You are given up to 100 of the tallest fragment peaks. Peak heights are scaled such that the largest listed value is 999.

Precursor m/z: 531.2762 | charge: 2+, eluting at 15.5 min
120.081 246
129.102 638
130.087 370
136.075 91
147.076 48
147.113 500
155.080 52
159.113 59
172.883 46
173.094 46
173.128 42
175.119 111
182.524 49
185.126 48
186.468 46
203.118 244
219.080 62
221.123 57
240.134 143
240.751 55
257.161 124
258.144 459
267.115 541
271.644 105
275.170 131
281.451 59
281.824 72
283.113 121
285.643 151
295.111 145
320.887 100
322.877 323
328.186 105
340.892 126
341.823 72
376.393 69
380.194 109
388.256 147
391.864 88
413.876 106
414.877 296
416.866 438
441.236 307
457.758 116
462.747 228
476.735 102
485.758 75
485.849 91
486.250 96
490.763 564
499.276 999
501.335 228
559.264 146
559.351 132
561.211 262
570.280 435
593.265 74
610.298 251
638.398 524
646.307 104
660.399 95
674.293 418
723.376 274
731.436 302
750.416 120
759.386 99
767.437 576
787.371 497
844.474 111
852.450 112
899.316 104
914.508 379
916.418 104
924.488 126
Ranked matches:
1. M[Oxidation]FEHLLQK: confident
Modified residues: oxidation on M1; Chemical formula: C48H76N12O13S; Calculated mass: 1060.5376 Da; Error: +0.3 ppm; Matched intensity: 55%; Protein's organism: Homo sapiens; Observed mass: 1060.538 Da
Fragment annotation:
  120.08 Imm-F
  129.10 y1-H2O
  130.09 y1-NH3
  147.11 y1
  257.16 y2-H2O
  258.14 y2-NH3
  267.12 a2
  275.17 y2
  295.11 b2
  380.19 int EHL
  388.26 y3
  457.76 y7^2+
  499.28 precursor-CH4SO^2+
  501.34 y4
  561.21 b4
  610.30 b5-CH4SO
  638.40 y5
  674.29 b5
  723.38 b6-CH4SO
  750.42 y6-NH3
  759.39 a6
  767.44 y6
  787.37 b6
  914.51 y7

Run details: Sample source (organism): Homo sapiens. The protein sample was treated with trypsin for digestion. For these spectra the fragmentation method was HCD.